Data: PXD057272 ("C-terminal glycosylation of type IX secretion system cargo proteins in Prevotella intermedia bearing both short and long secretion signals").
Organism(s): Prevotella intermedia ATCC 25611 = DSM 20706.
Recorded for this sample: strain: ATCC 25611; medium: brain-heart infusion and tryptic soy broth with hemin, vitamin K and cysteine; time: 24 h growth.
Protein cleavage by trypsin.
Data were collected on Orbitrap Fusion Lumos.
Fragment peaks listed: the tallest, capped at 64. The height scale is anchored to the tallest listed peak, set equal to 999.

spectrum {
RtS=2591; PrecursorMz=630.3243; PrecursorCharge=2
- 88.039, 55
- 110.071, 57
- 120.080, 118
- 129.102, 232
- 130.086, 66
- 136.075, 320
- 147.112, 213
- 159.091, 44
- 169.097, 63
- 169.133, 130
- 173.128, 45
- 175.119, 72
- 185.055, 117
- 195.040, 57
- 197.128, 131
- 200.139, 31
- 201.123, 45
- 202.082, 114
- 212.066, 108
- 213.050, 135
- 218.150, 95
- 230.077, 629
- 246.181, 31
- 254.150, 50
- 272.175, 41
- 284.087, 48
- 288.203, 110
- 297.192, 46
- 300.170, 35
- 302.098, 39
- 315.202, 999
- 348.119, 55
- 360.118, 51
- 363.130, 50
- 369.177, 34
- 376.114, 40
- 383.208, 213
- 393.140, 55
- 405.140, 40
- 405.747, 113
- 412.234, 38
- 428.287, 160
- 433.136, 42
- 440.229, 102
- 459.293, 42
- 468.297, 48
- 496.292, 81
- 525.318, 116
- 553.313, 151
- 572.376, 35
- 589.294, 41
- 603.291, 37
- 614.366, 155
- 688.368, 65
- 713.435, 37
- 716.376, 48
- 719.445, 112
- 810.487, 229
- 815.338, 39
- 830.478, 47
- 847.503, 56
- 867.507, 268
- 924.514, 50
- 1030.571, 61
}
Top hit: DNYGPVWIPAK
Reliability: 0.99
Theoretical neutral mass: 1258.6346 Da
Error: -0.5 ppm
Share of listed intensity explained: 74%
Bonds covered: 9 of 10
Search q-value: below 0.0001
Precursor neutral mass: 1258.634 Da
Interpreted peaks: 88.039 [a1], 129.102 [y1-H2O], 130.086 [y1-NH3], 136.075 [Y immonium], 147.112 [y1], 159.091 [W immonium], 169.097 [internal PA], 169.133 [internal PV-CO], 197.128 [internal PV], 200.139 [y2-H2O], 201.123 [y2-NH3], 202.082 [a2], 212.066 [b2-H2O], 213.050 [b2-NH3], 218.150 [y2], 230.077 [b2], 254.150 [internal GPV], 272.175 [internal WI-CO], 297.192 [y3-H2O], 300.170 [internal WI], 315.202 [y3], 376.114 [b3-NH3], 383.208 [internal PVW], 393.140 [b3], 405.747 [y7^2], 428.287 [y4], 433.136 [b4-NH3], 440.229 [internal GPVW], 496.292 [internal PVWI], 614.366 [y5], 713.435 [y6], 810.487 [y7], 815.338 [b7-NH3], 867.507 [y8], 1030.571 [y9]